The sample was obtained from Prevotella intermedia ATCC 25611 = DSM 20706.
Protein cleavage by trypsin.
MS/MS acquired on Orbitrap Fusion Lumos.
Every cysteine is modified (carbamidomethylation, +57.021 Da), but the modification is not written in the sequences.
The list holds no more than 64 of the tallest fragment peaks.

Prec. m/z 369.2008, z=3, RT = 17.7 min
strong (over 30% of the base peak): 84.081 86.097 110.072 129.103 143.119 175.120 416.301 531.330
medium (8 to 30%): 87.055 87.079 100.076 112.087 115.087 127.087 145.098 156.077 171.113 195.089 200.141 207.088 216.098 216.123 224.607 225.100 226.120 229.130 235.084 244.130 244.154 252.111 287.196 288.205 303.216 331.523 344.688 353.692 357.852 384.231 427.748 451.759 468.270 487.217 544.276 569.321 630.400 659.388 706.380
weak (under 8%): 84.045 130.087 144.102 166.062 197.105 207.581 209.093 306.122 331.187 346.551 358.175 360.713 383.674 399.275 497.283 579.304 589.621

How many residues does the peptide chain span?
9 amino acid residues.

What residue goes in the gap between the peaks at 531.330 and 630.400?
They sit 99.070 apart, and that matches valine (V) (residue mass 99.068).

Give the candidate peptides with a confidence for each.
1. NHSHVDKIR 99%

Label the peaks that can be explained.
84.081 (immonium K-NH3), 86.097 (immonium L/I), 87.055 (a1), 110.072 (immonium H), 112.087 (immonium R-NH3), 175.120 (y1), 200.141 (y3-NH3 2+), 235.084 (b2-NH3), 252.111 (b2), 288.205 (y2), 331.187 (y8 3+), 384.231 (y6 2+), 399.275 (y3-NH3), 416.301 (y3), 427.748 (y7 2+), 531.330 (y4), 630.400 (y5)